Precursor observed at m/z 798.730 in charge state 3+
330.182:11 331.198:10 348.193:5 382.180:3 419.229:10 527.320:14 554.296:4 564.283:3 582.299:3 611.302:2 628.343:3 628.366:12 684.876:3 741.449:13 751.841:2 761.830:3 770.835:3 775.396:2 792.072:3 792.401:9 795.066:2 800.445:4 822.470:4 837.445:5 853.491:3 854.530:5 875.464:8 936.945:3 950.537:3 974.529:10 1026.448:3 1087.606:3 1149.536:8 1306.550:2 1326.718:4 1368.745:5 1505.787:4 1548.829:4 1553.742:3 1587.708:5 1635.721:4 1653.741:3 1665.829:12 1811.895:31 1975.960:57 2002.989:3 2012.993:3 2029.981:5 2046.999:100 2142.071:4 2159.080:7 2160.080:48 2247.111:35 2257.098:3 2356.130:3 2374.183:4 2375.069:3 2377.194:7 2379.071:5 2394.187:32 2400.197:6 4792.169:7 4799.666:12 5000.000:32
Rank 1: FSIAYFC(cam)HPNDSTLLTPVPSK
Chance of being right: 0.99
Explained intensity: 65%; Measured neutral mass: 2393.168 Da
Interpreted peaks: 2046.999 [y18]; 1975.960 [y17]; 2160.080 [y19]; 2247.111 [y20]; 2394.187 [precursor]; 527.320 [y5]; 741.449 [y7]; 1665.829 [y15]; 628.366 [y6]; 330.182 [b3-H2O]; 419.229 [b4]; 331.198 [y3]; 348.193 [b3]; 854.530 [y8]; 2029.981 [y18-NH3]; 1368.745 [y13]; 554.296 [a5]; 2142.071 [y19-H2O]; 1505.787 [y14]; 1635.721 [b14-H2O]; 684.876 [y13²⁺]; 1653.741 [b14]; 564.283 [b5-H2O]; 582.299 [b5]; 761.830 [b13-H2O²⁺]; 1026.448 [b8]; 770.835 [b13²⁺]

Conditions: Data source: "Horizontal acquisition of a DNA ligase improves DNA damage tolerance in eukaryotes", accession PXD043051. Derived from Adineta vaga. Experimental condition: material: whole animal soluble protein extract. The digesting enzyme was trypsin. The measurements were made on timsTOF Pro.